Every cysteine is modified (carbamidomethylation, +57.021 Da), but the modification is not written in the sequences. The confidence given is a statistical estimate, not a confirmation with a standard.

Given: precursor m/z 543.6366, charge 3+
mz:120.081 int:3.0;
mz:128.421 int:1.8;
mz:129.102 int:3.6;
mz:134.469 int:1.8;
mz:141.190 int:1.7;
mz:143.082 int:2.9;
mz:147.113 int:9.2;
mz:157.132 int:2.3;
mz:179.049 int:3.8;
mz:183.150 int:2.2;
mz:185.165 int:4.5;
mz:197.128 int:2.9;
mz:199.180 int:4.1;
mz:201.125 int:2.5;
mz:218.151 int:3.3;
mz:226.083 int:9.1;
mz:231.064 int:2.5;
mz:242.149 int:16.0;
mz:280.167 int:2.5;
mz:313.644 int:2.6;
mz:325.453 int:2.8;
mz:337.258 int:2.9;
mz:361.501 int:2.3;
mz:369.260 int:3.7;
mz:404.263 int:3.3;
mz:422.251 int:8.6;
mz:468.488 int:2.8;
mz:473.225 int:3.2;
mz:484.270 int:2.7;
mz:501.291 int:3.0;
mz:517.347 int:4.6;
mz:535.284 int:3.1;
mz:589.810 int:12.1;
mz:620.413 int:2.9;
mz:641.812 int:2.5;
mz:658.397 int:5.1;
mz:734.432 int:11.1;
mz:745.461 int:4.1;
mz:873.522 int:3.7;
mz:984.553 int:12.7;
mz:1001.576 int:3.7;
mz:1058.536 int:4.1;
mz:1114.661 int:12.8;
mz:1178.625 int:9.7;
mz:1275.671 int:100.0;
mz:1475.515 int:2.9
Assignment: ENASLIQQDILTRK
P(correct): 99%
Alternatives: none found
Modifications: none
Formula: C69H121N21O24
Monoisotopic mass: 1627.8893 Da
Matched intensity: 22%
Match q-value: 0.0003
Neutral mass: 1627.888 Da
Order not fixed by the main ion series: E1-L5, D9-I10, T12-R13
Fragment assignments:
y1-18	129.102
y1	147.113
b2-18	226.083
y3	404.263
y8(2+)	501.291
y4	517.347
y6	745.461
y7	873.522
y8-17	984.553
y8	1001.576
y9	1114.661

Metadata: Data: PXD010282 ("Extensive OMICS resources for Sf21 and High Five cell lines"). Species listed for the study: Spodoptera frugiperda and Trichoplusia ni. The sample: strain: High Five; material: cells; extract: tryptic peptides, high pH reversed-phase prefractionated; method: MaxQuant Andromeda peak list, HCD FTMS. Protease: trypsin. Peaks come from MaxQuant's processed lists, in which most multiply charged fragments are given as 1+.